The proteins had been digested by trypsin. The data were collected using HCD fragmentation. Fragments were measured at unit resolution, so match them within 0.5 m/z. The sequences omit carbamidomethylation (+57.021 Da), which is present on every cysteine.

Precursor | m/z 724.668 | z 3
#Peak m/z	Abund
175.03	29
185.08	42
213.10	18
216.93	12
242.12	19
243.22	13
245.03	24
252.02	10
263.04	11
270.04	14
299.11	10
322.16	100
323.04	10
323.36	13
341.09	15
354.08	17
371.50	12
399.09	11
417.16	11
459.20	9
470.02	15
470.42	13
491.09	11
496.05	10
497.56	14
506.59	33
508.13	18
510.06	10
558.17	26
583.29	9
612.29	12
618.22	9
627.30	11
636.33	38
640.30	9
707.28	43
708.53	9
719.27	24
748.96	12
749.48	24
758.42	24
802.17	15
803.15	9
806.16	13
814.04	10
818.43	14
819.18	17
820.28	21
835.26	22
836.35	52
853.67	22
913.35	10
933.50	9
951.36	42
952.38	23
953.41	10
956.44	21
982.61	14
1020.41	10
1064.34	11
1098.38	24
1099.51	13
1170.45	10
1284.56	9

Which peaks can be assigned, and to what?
{"y1": 175.03, "a2": 185.08, "b2": 213.10, "y2": 322.16, "b3": 341.09, "y6++": 354.08, "y4": 508.13, "b5": 583.29, "a6": 612.29, "y5-H2O": 618.22, "y5": 636.33, "b6": 640.30, "y6": 707.28, "y7": 836.35, "y8": 951.36, "y8 iso1": 952.38, "y9": 1098.38, "y9 iso1": 1099.51, "y11": 1284.56}

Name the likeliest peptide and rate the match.
  VLQELGM(ox)TDAFDEAQADFR (prob. 99%)

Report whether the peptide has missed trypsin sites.
None were missed.

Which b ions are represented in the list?
b2, b3, b5 and b6.

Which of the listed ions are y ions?
y1, y2, y4, y5, y6, y7, y8, y9 and y11.

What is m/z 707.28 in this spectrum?
Ion: y6. m/z: 707.28. Corresponds to the last 6 residues (AQADFR), charge 1+.